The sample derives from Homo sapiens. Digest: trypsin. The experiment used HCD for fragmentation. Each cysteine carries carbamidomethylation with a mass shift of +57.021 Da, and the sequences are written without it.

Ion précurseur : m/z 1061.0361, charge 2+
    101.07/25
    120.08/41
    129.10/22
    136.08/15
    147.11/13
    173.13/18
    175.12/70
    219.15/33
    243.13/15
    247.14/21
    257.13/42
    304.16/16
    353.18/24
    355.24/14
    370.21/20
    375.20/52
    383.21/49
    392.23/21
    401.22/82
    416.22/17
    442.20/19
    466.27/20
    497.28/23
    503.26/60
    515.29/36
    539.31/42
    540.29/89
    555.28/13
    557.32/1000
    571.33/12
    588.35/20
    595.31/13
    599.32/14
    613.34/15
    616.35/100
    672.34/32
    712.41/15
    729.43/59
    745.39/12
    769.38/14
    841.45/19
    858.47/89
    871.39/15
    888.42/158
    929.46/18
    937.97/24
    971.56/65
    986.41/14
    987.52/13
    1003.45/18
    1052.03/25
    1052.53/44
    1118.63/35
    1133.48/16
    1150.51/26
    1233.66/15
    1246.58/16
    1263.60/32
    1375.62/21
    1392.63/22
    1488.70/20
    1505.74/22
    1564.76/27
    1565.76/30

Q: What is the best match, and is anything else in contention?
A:
- FVQQLLELFDSEDPRER (very strong)

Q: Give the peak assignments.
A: 557.32 -> y4; 888.42 -> y7; 616.35 -> b5; 858.47 -> b7; 540.29 -> y4-NH3; 175.12 -> y1; 971.56 -> b8; 503.26 -> b4; 729.43 -> b6; 375.20 -> b3; 383.21 -> internal PRE; 1052.53 -> p-NH3++; 539.31 -> y4-H2O; 257.13 -> internal QQ; 120.08 -> imm(F); 1118.63 -> b9; 219.15 -> a2; 672.34 -> y5; 1263.60 -> y10; 1565.76 -> b13 M+1; 1564.76 -> b13; 1150.51 -> y9; 1052.03 -> p-H2O++; 101.07 -> imm(Q); 937.97 -> y15++; 1505.74 -> y12; 1392.63 -> y11; 247.14 -> b2; 1375.62 -> y11-NH3; 1488.70 -> y12-NH3; 588.35 -> a5; 370.21 -> internal QQL; 841.45 -> b7-NH3; 1003.45 -> y8; 929.46 -> y15-NH3++; 1246.58 -> y10-NH3; 304.16 -> y2; 1133.48 -> y9-NH3; 243.13 -> internal LE; 871.39 -> y7-NH3; 1233.66 -> b10; 712.41 -> b6-NH3; 355.24 -> internal QLL; 986.41 -> y8-NH3; 599.32 -> b5-NH3

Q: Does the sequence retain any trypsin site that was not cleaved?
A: Total missed: 1 (after R15).

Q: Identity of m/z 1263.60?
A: m/z 1263.60: y10, the last 10 residues (LFDSEDPRER), charge 1+.